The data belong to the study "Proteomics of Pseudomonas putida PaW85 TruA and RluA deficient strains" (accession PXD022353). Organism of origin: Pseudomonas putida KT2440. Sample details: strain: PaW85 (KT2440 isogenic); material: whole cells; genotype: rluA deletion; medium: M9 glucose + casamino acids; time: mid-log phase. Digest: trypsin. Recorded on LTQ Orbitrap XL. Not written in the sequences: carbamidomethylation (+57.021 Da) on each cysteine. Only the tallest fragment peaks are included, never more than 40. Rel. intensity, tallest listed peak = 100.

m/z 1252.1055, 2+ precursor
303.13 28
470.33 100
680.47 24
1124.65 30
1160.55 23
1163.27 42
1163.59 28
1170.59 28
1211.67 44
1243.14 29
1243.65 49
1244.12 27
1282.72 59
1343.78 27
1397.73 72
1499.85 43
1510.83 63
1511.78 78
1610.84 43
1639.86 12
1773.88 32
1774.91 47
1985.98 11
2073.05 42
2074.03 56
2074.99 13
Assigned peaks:
m/z 470.33: y4
m/z 1397.73: y13
m/z 1510.83: y14
m/z 1282.72: y12
m/z 1211.67: y11
m/z 1124.65: y10
m/z 680.47: y6
m/z 1639.86: y15
m/z 1985.98: y18
Plausible peptides:
1) SDTLTCDAELDASGLNCPLPLLK	0.90
Mods: only the fixed ones
Intensity explained: 40%
Precursor neutral mass: 2502.196 Da
Order not fixed by the main ion series: S1-T5, C6-A8, G14-C17, P18-L19, P20-K23